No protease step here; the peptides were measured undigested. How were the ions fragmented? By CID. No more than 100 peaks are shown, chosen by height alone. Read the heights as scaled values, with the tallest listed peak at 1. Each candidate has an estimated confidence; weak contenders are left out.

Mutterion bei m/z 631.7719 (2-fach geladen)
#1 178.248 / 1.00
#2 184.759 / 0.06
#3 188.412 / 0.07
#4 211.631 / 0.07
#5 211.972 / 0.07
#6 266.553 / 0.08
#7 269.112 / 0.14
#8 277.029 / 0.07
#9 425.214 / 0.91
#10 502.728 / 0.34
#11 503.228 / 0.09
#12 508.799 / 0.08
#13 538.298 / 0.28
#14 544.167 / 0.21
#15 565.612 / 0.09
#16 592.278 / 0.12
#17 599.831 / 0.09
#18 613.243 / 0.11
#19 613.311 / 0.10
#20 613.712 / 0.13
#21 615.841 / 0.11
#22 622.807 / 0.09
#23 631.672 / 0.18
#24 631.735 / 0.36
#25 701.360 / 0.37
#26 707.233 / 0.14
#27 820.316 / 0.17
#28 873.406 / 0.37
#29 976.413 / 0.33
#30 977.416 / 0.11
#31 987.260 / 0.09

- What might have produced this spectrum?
  EEMGDYIRSY 0.99

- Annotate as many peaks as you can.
  269.112 [y2], 425.214 [y3], 502.728 [y8 2+], 503.228 [y8 2+ iso1], 538.298 [y4], 544.167 [b5-H2O], 701.360 [y5], 707.233 [b6-H2O], 820.316 [b7-H2O], 873.406 [y7], 976.413 [b8-H2O], 977.416 [b8-H2O iso1]

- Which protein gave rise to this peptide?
  Coiled-coil domain-containing protein 93 (CCDC93, Q567U6), residues 132 to 141.

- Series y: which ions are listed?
  y2, y3, y4, y5, y7 and y8.